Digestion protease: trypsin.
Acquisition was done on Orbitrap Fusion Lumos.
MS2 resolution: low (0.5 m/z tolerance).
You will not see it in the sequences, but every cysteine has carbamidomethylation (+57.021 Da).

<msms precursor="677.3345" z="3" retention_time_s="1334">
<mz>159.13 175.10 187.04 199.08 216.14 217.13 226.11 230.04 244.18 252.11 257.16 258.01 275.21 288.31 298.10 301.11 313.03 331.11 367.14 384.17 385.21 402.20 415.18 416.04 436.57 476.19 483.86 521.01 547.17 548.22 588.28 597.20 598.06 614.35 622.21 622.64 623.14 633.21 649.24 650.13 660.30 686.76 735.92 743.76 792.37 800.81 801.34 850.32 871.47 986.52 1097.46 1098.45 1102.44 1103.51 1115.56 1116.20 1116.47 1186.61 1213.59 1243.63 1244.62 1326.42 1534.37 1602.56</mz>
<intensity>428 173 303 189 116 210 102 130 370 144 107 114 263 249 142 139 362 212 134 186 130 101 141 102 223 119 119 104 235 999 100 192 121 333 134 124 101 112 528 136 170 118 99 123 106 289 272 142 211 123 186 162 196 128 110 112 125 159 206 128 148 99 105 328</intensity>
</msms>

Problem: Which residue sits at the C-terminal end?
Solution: Lysine, written K.

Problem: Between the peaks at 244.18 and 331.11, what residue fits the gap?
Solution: It works out to 86.93, which fits serine (S) (residue mass 87.03).

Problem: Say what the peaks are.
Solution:
216.14  a3
226.11  b3-H2O
244.18  b3
257.16  y2-H2O
275.21  y2
313.03  b4-H2O
331.11  b4
402.20  a5
436.57  y7^2
622.21  y11^2
686.76  y12^2
743.76  y13^2 or y6
800.81  y14^2
850.32  y15^2
871.47  y7
986.52  y8
1115.56  y9
1186.61  y10
1243.63  y11

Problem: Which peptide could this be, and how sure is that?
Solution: GGESVNDQGAEDQRQALKK (confidence 99%)

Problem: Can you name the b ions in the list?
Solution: b3 and b4.

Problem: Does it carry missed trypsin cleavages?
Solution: n = 2; after R14 and K18.